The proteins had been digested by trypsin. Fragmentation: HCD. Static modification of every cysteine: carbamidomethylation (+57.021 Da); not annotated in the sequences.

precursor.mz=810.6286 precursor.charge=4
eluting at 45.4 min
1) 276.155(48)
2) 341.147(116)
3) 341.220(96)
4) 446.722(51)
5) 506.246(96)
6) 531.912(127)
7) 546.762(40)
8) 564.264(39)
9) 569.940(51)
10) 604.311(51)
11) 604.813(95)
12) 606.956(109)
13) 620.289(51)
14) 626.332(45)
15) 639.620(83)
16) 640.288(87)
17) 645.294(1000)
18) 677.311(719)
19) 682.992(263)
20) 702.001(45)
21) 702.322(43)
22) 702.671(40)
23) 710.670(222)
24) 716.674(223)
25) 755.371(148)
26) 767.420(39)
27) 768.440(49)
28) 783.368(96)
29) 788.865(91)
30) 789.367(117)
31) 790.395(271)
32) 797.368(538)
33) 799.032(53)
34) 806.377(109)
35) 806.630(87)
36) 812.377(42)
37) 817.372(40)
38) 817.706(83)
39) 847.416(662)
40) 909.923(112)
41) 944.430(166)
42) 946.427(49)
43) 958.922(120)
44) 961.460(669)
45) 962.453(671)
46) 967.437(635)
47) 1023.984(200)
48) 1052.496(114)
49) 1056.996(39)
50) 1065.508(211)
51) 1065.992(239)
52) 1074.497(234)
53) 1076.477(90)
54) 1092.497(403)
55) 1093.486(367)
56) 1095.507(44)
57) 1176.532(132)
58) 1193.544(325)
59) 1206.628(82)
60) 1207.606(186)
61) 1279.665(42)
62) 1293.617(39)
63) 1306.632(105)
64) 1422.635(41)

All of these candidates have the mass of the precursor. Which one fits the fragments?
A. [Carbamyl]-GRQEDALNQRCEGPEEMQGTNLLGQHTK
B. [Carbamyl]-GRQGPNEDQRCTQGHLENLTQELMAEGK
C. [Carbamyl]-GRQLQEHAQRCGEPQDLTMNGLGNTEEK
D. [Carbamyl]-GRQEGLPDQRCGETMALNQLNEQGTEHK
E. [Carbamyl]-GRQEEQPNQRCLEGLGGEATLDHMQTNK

Option C. Looking at matched b and y ions, we get 1 for A, 0 for B, 27 for C, 0 for D and 2 for E.

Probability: 0.99
Ion assignments:
276.155: y2
506.246: y4
620.289: y5
677.311: y6
790.395: y7
847.416: y8
961.460: y9
1092.497: y10
546.762: y10^2
1193.544: y11
1306.632: y12
783.368: y21^3
626.332: b5
755.371: b6
446.722: b7^2
797.368: b13^2
531.912: b13^3
564.264: b14^3
909.923: b15^2
606.956: b15^3
967.437: b16^2
645.294: b16^3
1023.984: b17^2
682.992: b17^3
1074.497: b18^2
716.674: b18^3
817.372: b21^3
944.430: y9-NH3
1176.532: y11-NH3
702.322: y13-H2O^2
788.865: b13-NH3^2
958.922: b16-NH3^2
1065.508: b18-H2O^2
1065.992: b18-NH3^2
806.377: p-NH3^4
341.147: internal PQD
789.367: b13-NH3^2 iso1
806.630: p-NH3^4 iso1
817.706: b21^3 iso1